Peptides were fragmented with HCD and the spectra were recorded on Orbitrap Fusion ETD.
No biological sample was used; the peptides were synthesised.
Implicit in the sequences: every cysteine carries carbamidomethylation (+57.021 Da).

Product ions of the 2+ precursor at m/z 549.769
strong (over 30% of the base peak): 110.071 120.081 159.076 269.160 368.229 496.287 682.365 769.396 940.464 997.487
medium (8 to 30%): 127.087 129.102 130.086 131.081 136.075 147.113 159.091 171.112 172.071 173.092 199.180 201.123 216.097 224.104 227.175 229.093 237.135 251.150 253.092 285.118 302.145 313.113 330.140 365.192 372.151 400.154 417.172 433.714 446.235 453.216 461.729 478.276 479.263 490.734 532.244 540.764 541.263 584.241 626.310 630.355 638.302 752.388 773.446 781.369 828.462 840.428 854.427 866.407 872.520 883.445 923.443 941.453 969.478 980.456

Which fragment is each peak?
m/z 110.071: immonium H
m/z 131.081: a2
m/z 159.076: b2
m/z 159.091: immonium W
m/z 172.071: internal GN
m/z 216.097: b3
m/z 229.093: internal GGN
m/z 237.135: internal VH
m/z 251.150: y2-H2O
m/z 269.160: y2
m/z 302.145: a4
m/z 313.113: b4-NH3
m/z 330.140: b4
m/z 365.192: internal QVH
m/z 368.229: y3
m/z 417.172: b5
m/z 433.714: y7-NH3^2
m/z 461.729: y8-H2O^2
m/z 478.276: y4-H2O
m/z 479.263: y4-NH3
m/z 490.734: y9-NH3^2
m/z 496.287: y4
m/z 540.764: precursor-H2O^2
m/z 541.263: precursor-H2O^2 iso1
m/z 682.365: y5
m/z 769.396: y6
m/z 866.407: y7-NH3
m/z 883.445: y7
m/z 923.443: y8-NH3
m/z 940.464: y8
m/z 941.453: y8 iso1
m/z 980.456: y9-NH3
m/z 997.487: y9

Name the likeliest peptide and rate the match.
TGGNSWQVHL - 0.99